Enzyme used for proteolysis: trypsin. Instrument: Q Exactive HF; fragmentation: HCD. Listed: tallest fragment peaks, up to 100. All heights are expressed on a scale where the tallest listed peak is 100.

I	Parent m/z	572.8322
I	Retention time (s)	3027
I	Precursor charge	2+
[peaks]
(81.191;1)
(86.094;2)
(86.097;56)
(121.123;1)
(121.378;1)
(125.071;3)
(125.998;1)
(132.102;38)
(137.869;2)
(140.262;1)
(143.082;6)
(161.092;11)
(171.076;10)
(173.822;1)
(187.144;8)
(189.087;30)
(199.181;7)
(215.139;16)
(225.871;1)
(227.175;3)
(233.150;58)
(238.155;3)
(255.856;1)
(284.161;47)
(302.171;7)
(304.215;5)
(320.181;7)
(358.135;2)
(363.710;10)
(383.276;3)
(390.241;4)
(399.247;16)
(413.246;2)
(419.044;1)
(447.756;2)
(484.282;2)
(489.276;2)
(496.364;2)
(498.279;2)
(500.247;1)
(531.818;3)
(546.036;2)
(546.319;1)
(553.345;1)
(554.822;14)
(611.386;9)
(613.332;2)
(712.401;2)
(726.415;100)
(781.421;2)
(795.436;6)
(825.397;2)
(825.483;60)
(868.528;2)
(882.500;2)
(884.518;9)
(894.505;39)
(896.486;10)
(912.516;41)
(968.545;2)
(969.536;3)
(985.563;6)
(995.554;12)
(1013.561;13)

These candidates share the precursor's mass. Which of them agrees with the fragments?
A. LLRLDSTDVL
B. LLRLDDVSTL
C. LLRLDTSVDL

Choose B, LLRLDDVSTL.

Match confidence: 99%
Annotated peaks: 86.097: imm L/I | 132.102: y1+ | 161.092: ST-CO internal | 171.076: ST-H2O internal | 189.087: ST internal | 199.181: a2+ | 215.139: y2-H2O+ | 227.175: b2+ | 233.150: y2+ | 302.171: y3-H2O+ | 320.181: y3+ | 363.710: b6++ | 383.276: b3+ | 413.246: b7++ | 447.756: b8-H2O++ | 496.364: b4+ | 498.279: b9-H2O++ | 500.247: RLDD internal | 611.386: b5+ | 726.415: b6+ | 825.483: b7+ | 884.518: a8+ | 894.505: b8-H2O+ | 912.516: b8+ | 985.563: a9+ | 995.554: b9-H2O+ | 1013.561: b9+